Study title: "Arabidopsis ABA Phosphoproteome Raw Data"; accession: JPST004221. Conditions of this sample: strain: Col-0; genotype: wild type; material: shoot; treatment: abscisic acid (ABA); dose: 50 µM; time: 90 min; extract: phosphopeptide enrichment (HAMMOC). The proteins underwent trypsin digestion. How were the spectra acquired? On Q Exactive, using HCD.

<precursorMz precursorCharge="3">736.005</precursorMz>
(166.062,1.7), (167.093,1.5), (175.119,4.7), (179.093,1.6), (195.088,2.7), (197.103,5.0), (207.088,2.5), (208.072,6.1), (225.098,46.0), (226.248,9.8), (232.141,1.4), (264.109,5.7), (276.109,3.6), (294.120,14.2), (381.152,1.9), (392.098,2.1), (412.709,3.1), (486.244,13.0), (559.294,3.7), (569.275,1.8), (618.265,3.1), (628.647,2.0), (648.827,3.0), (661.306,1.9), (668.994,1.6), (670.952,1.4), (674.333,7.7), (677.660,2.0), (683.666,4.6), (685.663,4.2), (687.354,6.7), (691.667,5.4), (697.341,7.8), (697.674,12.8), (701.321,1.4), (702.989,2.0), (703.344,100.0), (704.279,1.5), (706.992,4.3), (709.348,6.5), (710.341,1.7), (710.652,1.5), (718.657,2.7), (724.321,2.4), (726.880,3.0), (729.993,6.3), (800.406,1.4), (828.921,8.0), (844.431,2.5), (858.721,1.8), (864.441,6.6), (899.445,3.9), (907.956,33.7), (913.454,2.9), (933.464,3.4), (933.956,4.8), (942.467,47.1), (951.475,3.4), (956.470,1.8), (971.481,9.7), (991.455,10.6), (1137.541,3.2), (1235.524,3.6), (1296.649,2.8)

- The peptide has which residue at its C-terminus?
  Arginine (R).

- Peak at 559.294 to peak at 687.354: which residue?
  Between the peaks lies a gap of 128.060, matching glutamine (Q), for which the residue mass is 128.059.

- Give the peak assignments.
  175.12 y1 +R, 559.29 y4 +QQQ, 687.35 y5 +Q, 412.71 y6^2+ +H, 971.48 y7 +F, 486.24 y7^2+, 1296.65 y10 +PLD, 648.83 y10^2+, 726.88 y11^2+ +R, 800.41 y12^2+ +F, 828.92 y13^2+ +G, 864.44 y14^2+ +A, 907.96 y15^2+ +S, 991.46 y16^2+ +S[Phospho], 661.31 y16^3+, 706.99 y17^3+ +H, 225.10 b2 +SH, 392.10 b3 +S[Phospho], 1235.52 b11, 618.27 b11^2+, 899.45 y15-NH3^2+, 942.47 y16-H3PO4^2+, 207.09 b2-H2O, 294.12 b3-H3PO4, 381.15 b4-H3PO4, 1137.54 b11-H3PO4, 569.28 b11-H3PO4^2+, 197.10 a2, 703.34 prec-H3PO4^3+, 729.99 prec-H2O^3+

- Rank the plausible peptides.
  SHS[Phospho]SAGFRPLDFHQQQQR (near certain)